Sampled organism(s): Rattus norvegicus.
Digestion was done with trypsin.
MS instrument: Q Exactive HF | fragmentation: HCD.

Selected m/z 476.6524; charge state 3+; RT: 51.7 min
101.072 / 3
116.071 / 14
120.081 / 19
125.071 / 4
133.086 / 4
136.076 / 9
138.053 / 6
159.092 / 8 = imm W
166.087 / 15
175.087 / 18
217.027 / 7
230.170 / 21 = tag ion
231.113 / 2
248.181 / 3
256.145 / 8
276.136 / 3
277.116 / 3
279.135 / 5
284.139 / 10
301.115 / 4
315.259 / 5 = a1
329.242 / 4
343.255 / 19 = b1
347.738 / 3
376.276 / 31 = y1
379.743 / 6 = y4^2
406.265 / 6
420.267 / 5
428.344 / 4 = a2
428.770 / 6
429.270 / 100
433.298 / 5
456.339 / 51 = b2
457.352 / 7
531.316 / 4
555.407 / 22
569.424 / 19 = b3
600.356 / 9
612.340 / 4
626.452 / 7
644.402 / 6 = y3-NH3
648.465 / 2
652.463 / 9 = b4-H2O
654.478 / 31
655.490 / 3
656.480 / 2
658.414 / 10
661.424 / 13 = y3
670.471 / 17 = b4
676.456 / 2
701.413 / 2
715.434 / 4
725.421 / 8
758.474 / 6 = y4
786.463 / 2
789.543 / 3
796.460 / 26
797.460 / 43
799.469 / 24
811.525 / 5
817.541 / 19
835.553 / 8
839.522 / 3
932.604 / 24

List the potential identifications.
1. (tmt)-LLLTPWVK(tmt) (0.99)

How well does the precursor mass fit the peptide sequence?
That is an error of +2.5 ppm, since the calculated m/z is 476.6512.

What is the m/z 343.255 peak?
That's b1 at m/z 343.255, in other words the first residue (L), charge 1+.